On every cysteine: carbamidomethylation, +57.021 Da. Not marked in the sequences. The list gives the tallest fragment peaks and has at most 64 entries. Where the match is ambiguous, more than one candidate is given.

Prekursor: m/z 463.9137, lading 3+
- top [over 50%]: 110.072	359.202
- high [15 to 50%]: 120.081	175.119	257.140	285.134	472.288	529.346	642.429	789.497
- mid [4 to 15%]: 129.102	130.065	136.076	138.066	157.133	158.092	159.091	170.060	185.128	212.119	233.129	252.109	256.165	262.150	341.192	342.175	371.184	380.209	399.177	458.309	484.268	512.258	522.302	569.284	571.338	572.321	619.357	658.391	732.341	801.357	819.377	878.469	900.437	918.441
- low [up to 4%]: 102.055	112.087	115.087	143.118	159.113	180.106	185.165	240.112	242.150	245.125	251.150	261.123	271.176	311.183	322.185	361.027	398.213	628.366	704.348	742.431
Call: FGGHIGYSVIPSR 0.99
Modified residues: none; Molecular formula: C64H96N18O17; Calculated mass: 1388.7201 Da; Mass error: -0.6 ppm; Explained intensity: 56%; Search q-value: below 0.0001; Precursor neutral mass: 1388.719 Da; Stretches of unproven order: F1-H4
Annotated peaks: 110.07: immonium H; 112.09: immonium R-NH3; 120.08: immonium F; 136.08: immonium Y; 158.09: y1-NH3; 175.12: y1; 180.11: y3++; 245.13: y2-NH3; 251.15: int HI; 252.11: int GGH; 262.15: y2; 341.19: y3-H2O; 342.18: y3-NH3; 359.20: y3; 371.18: a4; 399.18: b4; 472.29: y4; 484.27: a5; 512.26: b5; 569.28: b6; 658.39: y6; 704.35: a7; 732.34: b7; 801.36: b8-H2O; 819.38: b8; 878.47: y8; 900.44: b9-H2O; 918.44: b9
Apparently also in the isolation window: HFIAGLLR (2+, m/z 463.78): 285.13: b2; 458.31: y4; 529.35: y5; 642.43: y6; 789.50: y7

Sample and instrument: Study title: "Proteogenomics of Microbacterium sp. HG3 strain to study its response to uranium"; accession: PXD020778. In terms of species, the sample is from Microbacterium sp. The sample: strain: HG3. Cleaved with trypsin. The spectra were recorded on Q Exactive HF.